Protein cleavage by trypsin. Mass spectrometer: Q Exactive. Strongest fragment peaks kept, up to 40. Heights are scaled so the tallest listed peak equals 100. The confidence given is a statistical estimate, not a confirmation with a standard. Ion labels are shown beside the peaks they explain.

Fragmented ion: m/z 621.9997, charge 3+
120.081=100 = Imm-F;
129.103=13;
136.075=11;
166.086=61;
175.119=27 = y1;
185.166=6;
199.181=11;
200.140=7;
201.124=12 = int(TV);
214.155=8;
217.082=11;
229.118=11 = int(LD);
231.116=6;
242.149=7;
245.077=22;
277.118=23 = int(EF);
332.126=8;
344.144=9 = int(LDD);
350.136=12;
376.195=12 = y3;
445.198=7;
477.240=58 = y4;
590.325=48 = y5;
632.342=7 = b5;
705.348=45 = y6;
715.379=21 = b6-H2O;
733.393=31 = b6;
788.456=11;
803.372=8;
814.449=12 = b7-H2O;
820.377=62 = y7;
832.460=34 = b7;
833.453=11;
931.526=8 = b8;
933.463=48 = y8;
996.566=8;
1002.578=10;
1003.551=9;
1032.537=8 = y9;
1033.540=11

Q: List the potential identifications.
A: NKLEFTVVLDDITSNR
Conf.: 98%

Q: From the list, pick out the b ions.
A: b5, b6, b7 and b8.

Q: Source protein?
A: Uncharacterized protein (A0A3Q7H2S1), residues 130 to 145; number of other genes with the same peptide: 1.

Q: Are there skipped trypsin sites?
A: Number missed: 1, directly after K2.

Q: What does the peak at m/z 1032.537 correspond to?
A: Ion: y9. m/z: 1032.537. Corresponds to the last 9 residues (VLDDITSNR), charge 1+.